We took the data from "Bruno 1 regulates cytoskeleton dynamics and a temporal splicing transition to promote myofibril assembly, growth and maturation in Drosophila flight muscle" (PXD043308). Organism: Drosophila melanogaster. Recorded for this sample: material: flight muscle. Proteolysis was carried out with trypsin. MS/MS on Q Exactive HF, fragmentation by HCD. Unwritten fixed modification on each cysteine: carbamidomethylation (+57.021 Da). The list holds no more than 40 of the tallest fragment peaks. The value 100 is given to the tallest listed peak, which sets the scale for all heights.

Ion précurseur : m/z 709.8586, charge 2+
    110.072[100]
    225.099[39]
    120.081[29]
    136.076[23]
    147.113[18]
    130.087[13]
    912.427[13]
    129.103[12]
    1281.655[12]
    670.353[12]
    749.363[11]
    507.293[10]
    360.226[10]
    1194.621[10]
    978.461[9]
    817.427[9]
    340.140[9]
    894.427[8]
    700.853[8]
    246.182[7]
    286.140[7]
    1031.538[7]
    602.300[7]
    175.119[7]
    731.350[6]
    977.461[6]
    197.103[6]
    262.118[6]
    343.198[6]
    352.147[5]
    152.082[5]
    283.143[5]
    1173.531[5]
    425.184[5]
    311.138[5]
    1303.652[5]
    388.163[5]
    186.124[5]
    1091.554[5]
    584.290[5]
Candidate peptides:
  HSYTLFYFNVK	confident
Elemental formula: C70H95N15O17
Theoretical neutral mass: 1417.7030 Da
Protein's organism: Drosophila melanogaster
Precursor neutral mass: 1417.703 Da
Residues the ladder does not order: T4-L5
Fragment assignments:
147.113: y1
246.182: y2
360.226: y3
507.293: y4
670.353: y5
817.427: y6
1194.621: y9
1281.655: y10
225.099: b2
388.163: b3
602.300: b5
749.363: b6
912.427: b7
1173.531: b9
129.103: y1-H2O
130.087: y1-NH3
343.198: y3-NH3
584.290: b5-H2O
731.350: b6-H2O
197.103: a2
700.853: prec-H2O²⁺
262.118: int(FN)
283.143: int(FY-CO)
311.138: int(FY)
425.184: int(YFN)
110.072: imm H
120.081: imm F
136.076: imm Y